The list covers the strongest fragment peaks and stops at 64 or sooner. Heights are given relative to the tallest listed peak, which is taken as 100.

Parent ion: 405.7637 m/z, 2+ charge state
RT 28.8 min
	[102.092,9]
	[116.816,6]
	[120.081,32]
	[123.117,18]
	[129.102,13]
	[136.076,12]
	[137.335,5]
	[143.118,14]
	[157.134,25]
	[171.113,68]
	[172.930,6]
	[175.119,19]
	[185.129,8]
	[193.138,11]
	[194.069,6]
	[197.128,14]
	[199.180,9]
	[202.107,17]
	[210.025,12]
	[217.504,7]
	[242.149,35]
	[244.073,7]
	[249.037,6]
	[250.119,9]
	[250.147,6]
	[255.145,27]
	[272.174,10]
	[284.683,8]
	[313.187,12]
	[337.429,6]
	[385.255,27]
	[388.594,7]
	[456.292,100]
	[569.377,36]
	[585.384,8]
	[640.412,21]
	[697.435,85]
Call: LGALALPR
Match confidence: 0.99
Competing matches: none
Mods: none
Calculated mass: 809.5123 Da
Bonds covered: 7 of 7
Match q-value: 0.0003
Organism: Homo sapiens
Order taken from the database: none
Fragment ions:
143.118 a2
157.134 AL-CO internal
171.113 b2
175.119 y1
185.129 AL internal
242.149 b3
255.145 y2-NH3
272.174 y2
313.187 GALA internal
385.255 y3
456.292 y4
569.377 y5
640.412 y6
697.435 y7

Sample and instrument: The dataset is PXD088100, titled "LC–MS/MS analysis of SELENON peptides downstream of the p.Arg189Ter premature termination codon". Derived from Homo sapiens. Whole-cell lysates or FLAG immunoprecipitates were gel-separated, reduced, alkylated and digested in-gel with trypsin. Analysis used EASY-nLC 1000 nano-LC-MS/MS on a Q Exactive Plus. Proteins were digested with trypsin. Fragmentation method: HCD.